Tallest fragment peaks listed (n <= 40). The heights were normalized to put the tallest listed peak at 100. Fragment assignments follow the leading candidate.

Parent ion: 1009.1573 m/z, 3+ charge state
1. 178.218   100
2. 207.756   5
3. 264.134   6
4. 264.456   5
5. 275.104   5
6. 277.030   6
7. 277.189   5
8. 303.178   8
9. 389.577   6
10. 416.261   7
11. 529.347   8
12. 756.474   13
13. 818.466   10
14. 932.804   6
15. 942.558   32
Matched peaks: 303.178 -> y(3) +GAR; 416.261 -> y(4) +I; 529.347 -> y(5) +I; 756.474 -> y(7) +QV; 942.558 -> y(8) +W; 275.104 -> b(2)-NH3; 264.134 -> a(2)
Proposed peptide: QYTSLLGK(+114.04)M(+15.99)NSEEEDEVWQVIIGAR
Match confidence: 0.60
Next best: none in contention

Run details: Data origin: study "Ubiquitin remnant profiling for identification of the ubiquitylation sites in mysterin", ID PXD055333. This sample is of Homo sapiens origin. For digestion, trypsin was used. Instrument and fragmentation method: Orbitrap Fusion Lumos, HCD.